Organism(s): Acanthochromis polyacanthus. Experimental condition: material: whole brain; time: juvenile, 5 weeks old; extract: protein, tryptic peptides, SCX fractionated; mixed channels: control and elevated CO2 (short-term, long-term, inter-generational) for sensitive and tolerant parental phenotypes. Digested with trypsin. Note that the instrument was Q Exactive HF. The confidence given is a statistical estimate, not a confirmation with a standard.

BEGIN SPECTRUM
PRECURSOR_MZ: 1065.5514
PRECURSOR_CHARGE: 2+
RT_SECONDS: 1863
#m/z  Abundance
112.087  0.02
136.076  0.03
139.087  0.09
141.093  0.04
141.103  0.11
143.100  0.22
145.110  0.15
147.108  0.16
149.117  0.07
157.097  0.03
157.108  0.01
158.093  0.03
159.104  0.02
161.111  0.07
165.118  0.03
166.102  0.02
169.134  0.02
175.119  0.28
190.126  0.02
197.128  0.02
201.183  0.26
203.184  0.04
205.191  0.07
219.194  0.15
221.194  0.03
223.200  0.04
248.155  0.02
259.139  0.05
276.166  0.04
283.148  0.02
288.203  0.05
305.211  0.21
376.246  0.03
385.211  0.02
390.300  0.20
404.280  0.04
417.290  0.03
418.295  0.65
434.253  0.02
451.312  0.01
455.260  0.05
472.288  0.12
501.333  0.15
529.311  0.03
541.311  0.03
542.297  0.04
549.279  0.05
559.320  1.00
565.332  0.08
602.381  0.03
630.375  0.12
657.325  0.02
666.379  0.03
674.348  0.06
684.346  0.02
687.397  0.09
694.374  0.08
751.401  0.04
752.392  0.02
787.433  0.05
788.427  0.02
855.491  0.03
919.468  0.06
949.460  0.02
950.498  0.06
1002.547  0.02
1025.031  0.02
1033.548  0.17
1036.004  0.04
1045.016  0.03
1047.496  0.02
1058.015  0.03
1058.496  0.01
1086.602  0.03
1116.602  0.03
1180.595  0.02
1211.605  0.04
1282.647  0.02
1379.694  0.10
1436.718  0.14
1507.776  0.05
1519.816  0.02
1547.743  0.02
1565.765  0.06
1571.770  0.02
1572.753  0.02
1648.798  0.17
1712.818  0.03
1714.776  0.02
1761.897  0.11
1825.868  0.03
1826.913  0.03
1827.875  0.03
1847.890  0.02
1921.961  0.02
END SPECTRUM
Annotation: y1 175.119, y2 276.166, y4 472.288, y5 559.320, y6 674.348, y7 787.433, y8 950.498, y10 1211.605, y11 1282.647, y12 1379.694, y13 1436.718, y14 1565.765, y15 1712.818, b1 418.295, b2 565.332, b3 694.374, b4 751.401, b8 1180.595, b11 1571.770, y1-H2O 157.108, y1-NH3 158.093, y2-NH3 259.139, y4-NH3 455.260, y5-H2O 541.311, y5-NH3 542.297, y6-NH3 657.325, y14-H2O 1547.743, y15-CH4SO 1648.798, b2-CH4SO 501.333, b3-CH4SO 630.375, b4-CH4SO 687.397, b6-CH4SO 855.491, b8-CH4SO 1116.602, b11-CH4SO 1507.776, a1 390.300, a3 666.379, precursor-CH4SO 2+ 1033.548, int. PV-CO 169.134, int. PV 197.128, int. SPVT 385.211, imm(R-NH3) 112.087, imm(Y) 136.076, intact tag 305.211
Best match: [iTRAQ8plex]-IM[Oxidation]EGPAFNYLDSPVTR
Conf.: fairly confident, 90%
Intensity explained: 63%
Observed mass: 2129.088 Da
Residues the ladder does not order: F7-N8, P13-V14